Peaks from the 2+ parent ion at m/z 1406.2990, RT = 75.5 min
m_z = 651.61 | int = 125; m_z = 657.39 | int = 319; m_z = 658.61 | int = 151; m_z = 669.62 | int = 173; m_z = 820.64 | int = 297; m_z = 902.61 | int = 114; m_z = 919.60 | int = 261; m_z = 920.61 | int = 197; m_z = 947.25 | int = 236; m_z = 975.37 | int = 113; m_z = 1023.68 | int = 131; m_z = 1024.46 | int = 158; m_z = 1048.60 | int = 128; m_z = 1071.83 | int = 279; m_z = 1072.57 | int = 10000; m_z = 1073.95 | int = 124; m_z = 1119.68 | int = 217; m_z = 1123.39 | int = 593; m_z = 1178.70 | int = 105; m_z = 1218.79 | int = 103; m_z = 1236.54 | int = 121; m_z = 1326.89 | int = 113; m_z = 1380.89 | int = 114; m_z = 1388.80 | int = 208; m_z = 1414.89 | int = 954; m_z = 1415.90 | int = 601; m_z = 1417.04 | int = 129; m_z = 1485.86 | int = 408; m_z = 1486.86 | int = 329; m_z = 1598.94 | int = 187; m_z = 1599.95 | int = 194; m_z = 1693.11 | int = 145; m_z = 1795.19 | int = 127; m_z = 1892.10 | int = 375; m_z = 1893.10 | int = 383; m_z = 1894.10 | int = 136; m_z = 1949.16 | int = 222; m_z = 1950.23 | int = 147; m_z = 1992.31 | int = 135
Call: LQVVQTPPGPPVLAPVVAEVYGPSAAVR [99%]
Modifications: none | Elemental formula: C130H211N33O36 | Error: +5.0 ppm | Explained intensity: 78% | Cleavages seen: 10 of 27 | Protein: Acriflavin resistance protein (BAE27_11760, A0A1E7YKP8) | Protein positions: 695-722 | Organism: Acidithiobacillus caldus | Order not fixed by the main ion series: L1-T6, P10-L13, P15-V17, G22-R28
Ion assignments: 657.39 -> y7; 820.64 -> y8; 919.60 -> y9; 1048.60 -> y10; 1119.68 -> y11; 1414.89 -> y14; 1485.86 -> y15; 1892.10 -> y19; 1949.16 -> y20; 1072.57 -> y22++; 1326.89 -> b13; 1693.11 -> b17; 1380.89 -> b14-NH3; 1415.90 -> y14 iso1; 1486.86 -> y15 iso1; 1950.23 -> y20 iso1

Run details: This sample is of Acidithiobacillus caldus origin. Sample details: strain: DSM 8584; genome: GCF_000175575.2; setting: axenic continuous culture, 38 °C; medium: Mackintosh basal salt medium with 5 mM potassium tetrathionate, pH 2.0. The proteins underwent trypsin digestion. Instrument: LTQ Orbitrap Elite, CID. Low-resolution MS/MS; allow 0.5 m/z on fragment masses.